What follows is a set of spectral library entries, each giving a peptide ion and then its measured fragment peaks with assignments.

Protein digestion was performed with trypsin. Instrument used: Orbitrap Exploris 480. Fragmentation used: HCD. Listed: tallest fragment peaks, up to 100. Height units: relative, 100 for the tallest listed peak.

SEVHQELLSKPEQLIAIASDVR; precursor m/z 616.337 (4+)
#1 110.071 <16.1> imm(H)
#2 115.087 <5.3>
#3 120.081 <100.0>
#4 129.102 <31.8>
#5 130.065 <10.1>
#6 130.086 <11.1>
#7 136.076 <30.0>
#8 143.081 <4.7>
#9 143.118 <13.0>
#10 147.113 <21.1>
#11 155.118 <4.5>
#12 157.133 <18.3>
#13 158.092 <6.2> y1-NH3
#14 159.077 <4.9>
#15 159.091 <9.9>
#16 166.086 <43.9>
#17 169.134 <12.7>
#18 171.113 <6.9>
#19 173.128 <8.2>
#20 175.119 <17.1> y1
#21 183.113 <5.1>
#22 183.149 <5.1>
#23 185.129 <14.0>
#24 185.165 <7.6>
#25 186.087 <4.7>
#26 187.071 <5.1>
#27 187.144 <6.3>
#28 197.129 <10.8>
#29 199.181 <26.9>
#30 200.139 <7.9>
#31 201.124 <17.1>
#32 203.121 <4.6>
#33 215.139 <10.1>
#34 227.103 <6.4>
#35 227.176 <9.9>
#36 228.134 <7.3>
#37 229.118 <7.3>
#38 231.114 <4.5>
#39 233.129 <5.0>
#40 233.165 <5.3>
#41 243.134 <6.5>
#42 249.124 <6.9>
#43 258.161 <6.2>
#44 260.197 <5.5>
#45 261.124 <4.2>
#46 274.188 <27.6> y2
#47 277.119 <10.4>
#48 279.134 <38.9>
#49 300.156 <8.2>
#50 355.161 <6.9>
#51 357.175 <4.2>
#52 390.202 <5.0>
#53 401.287 <4.9>
#54 402.290 <8.1>
#55 414.244 <4.5>
#56 441.198 <5.0>
#57 468.246 <4.4>
#58 476.247 <12.8> y4
#59 547.283 <25.5> y5
#60 584.727 <13.1>
#61 585.229 <23.2>
#62 587.240 <19.7>
#63 610.299 <5.6>
#64 618.308 <6.8>
#65 652.762 <11.8>
#66 660.367 <14.6> y6
#67 666.264 <7.4>
#68 666.761 <14.3>
#69 694.391 <7.2>
#70 709.363 <12.7>
#71 710.303 <5.8> b6
#72 726.291 <4.3>
#73 731.402 <34.1> y7
#74 738.353 <4.2>
#75 740.295 <4.7>
#76 753.388 <8.4> b13++
#77 754.357 <4.8>
#78 781.819 <11.9>
#79 782.320 <12.4>
#80 783.312 <4.5>
#81 801.327 <4.8>
#82 809.927 <7.8> b14++
#83 822.451 <13.5>
#84 823.402 <7.2> b7
#85 824.392 <4.4>
#86 840.411 <5.1>
#87 844.480 <13.4> y8
#88 851.448 <4.3>
#89 873.355 <10.6>
#90 908.482 <7.6> a8
#91 936.477 <14.5> b8
#92 946.463 <5.2>
#93 953.492 <10.0>
#94 957.570 <4.3> y9
#95 986.440 <9.4>
#96 1005.497 <4.3> b9-H2O
#97 1006.520 <17.6>
#98 1023.510 <6.5> b9
#99 1037.528 <13.6>
#100 1136.579 <6.5>
Certainty: 99%

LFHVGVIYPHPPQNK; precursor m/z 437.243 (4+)
#1 110.071 <24.5> imm(H)
#2 119.049 <2.9>
#3 120.081 <22.5> imm(F)
#4 127.086 <100.0>
#5 129.102 <26.3> y1-H2O
#6 130.086 <8.4> y1-NH3
#7 136.076 <89.5> imm(Y)
#8 143.118 <28.2>
#9 147.113 <17.2> y1
#10 157.133 <3.5>
#11 159.113 <46.7>
#12 166.061 <7.6>
#13 171.113 <10.5>
#14 175.090 <58.3>
#15 175.119 <19.7>
#16 177.086 <3.1>
#17 185.165 <11.6>
#18 187.108 <19.6>
#19 193.097 <4.6>
#20 201.124 <5.8>
#21 203.085 <14.5>
#22 207.124 <4.6>
#23 213.160 <10.3>
#24 215.139 <2.8>
#25 217.097 <3.7>
#26 221.092 <18.3>
#27 226.118 <4.0>
#28 227.176 <2.6>
#29 229.118 <4.8>
#30 234.124 <13.5>
#31 234.145 <2.4>
#32 235.118 <13.3>
#33 237.135 <2.9>
#34 249.160 <4.9>
#35 257.140 <5.0>
#36 261.157 <3.5> b2
#37 262.140 <7.1>
#38 267.117 <8.0>
#39 268.108 <3.2>
#40 270.182 <5.3> GVI internal
#41 285.135 <18.9>
#42 292.164 <3.9> y5++
#43 294.181 <8.3>
#44 303.215 <6.1>
#45 313.194 <3.8>
#46 326.244 <6.3>
#47 328.689 <3.4>
#48 334.176 <16.2>
#49 337.695 <4.1>
#50 343.093 <2.6>
#51 352.132 <3.4>
#52 360.693 <9.0> y6++
#53 361.207 <5.2>
#54 384.203 <4.2> FHV internal
#55 387.230 <17.6>
#56 395.228 <7.9>
#57 398.182 <3.4> YPH internal
#58 398.218 <9.1> b3
#59 405.249 <3.9>
#60 409.219 <8.0> y7++
#61 409.293 <3.1>
#62 416.298 <9.6>
#63 419.196 <12.2>
#64 441.224 <2.5> FHVG internal
#65 443.771 <10.1>
#66 455.225 <5.4>
#67 462.257 <3.5>
#68 472.282 <34.9>
#69 474.293 <10.2>
#70 486.267 <9.8> y4
#71 490.751 <4.6> y8++
#72 494.296 <5.7>
#73 495.300 <8.5>
#74 496.270 <2.7>
#75 540.293 <4.5>
#76 545.341 <22.3>
#77 553.813 <21.4>
#78 565.309 <3.1>
#79 566.295 <2.5> y5-NH3
#80 583.319 <52.1> y5
#81 587.376 <13.4>
#82 590.310 <4.6>
#83 609.323 <5.5>
#84 610.326 <14.3>
#85 625.382 <2.7> a6
#86 653.375 <12.9> b6
#87 656.370 <4.6>
#88 674.382 <72.0>
#89 686.443 <33.6>
#90 703.400 <8.9>
#91 720.378 <3.9> y6
#92 757.393 <4.6>
#93 766.460 <4.9> b7
#94 767.379 <3.8>
#95 773.450 <56.8>
#96 816.437 <2.4>
#97 817.431 <9.5> y7
#98 886.535 <9.6>
#99 943.556 <28.7>
#100 980.494 <2.9> y8
Certainty: 99%

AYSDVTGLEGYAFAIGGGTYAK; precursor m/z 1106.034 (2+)
#1 129.102 <4.9> y1-H2O
#2 130.086 <3.3> y1-NH3
#3 136.076 <26.0> imm(Y)
#4 147.113 <7.6> y1
#5 171.113 <3.1> GL internal
#6 187.107 <2.5>
#7 201.123 <5.2> y2-NH3
#8 203.066 <4.0> SD internal
#9 207.113 <33.3> a2
#10 218.150 <9.9> y2
#11 235.108 <31.3> b2
#12 251.103 <2.6> YS internal
#13 261.160 <4.0>
#14 272.161 <5.1> TGL internal
#15 274.140 <3.5>
#16 289.155 <7.3>
#17 292.129 <3.2> GYA internal
#18 302.135 <11.7> SDV internal
#19 304.129 <3.7> b3-H2O
#20 316.150 <3.0> DVT internal
#21 322.140 <9.1> b3
#22 343.197 <3.0>
#23 348.119 <4.9> YSD-H2O internal
#24 355.161 <4.0>
#25 366.129 <13.2> YSD internal
#26 373.172 <13.8> DVTG internal
#27 381.213 <10.6> y3
#28 385.172 <6.1>
#29 401.203 <3.3> TGLE internal
#30 403.184 <6.3> SDVT internal
#31 418.172 <2.6>
#32 419.156 <13.2> b4-H2O
#33 436.182 <3.1>
#34 437.167 <33.2> b4
#35 437.202 <3.6>
#36 442.194 <3.6>
#37 456.209 <5.1>
#38 460.204 <3.0>
#39 465.196 <4.3> YSDV internal
#40 474.221 <3.6>
#41 482.264 <6.3> y4
#42 489.206 <5.2>
#43 490.233 <4.8>
#44 491.212 <6.4>
#45 493.190 <2.6>
#46 505.229 <4.1>
#47 507.219 <3.5>
#48 508.240 <16.9> a5
#49 510.232 <3.8>
#50 518.224 <4.7> b5-H2O
#51 520.199 <3.5>
#52 536.235 <10.8> b5
#53 538.210 <3.1>
#54 539.283 <10.8> y5
#55 555.279 <3.4>
#56 573.289 <3.7>
#57 577.223 <3.8>
#58 591.277 <3.2>
#59 596.303 <20.7> y6
#60 604.298 <3.8>
#61 619.269 <6.5> b6-H2O
#62 621.268 <3.1>
#63 623.319 <2.6>
#64 635.314 <5.7> y7-H2O
#65 637.281 <7.5> b6
#66 639.276 <3.5>
#67 644.325 <4.2>
#68 653.325 <100.0> y7
#69 674.315 <3.0>
#70 676.292 <6.5> b7-H2O
#71 692.325 <2.9>
#72 694.303 <7.4> b7
#73 702.330 <3.5>
#74 708.314 <4.2>
#75 748.400 <2.6> y8-H2O
#76 766.408 <37.3> y8
#77 779.390 <2.9> y16-NH3++
#78 789.377 <5.4> b8-H2O
#79 807.384 <6.0> b8
#80 809.381 <3.0>
#81 820.396 <2.5>
#82 837.446 <40.1> y9
#83 910.431 <4.0>
#84 918.419 <3.6> b9-H2O
#85 936.430 <4.1> b9
#86 984.514 <33.5> y10
#87 993.445 <3.5> b10
#88 1055.552 <37.6> y11
#89 1218.614 <14.8> y12
#90 1257.630 <3.0> y13-H2O
#91 1275.636 <54.4> y13
#92 1288.568 <2.6>
#93 1386.669 <6.9> y14-H2O
#94 1404.678 <40.0> y14
#95 1435.637 <3.4>
#96 1517.764 <8.2> y15
#97 1556.771 <2.8> y16-H2O
#98 1574.784 <26.0> y16
#99 1657.823 <2.5> y17-H2O
#100 1675.832 <22.6> y17
Certainty: 99%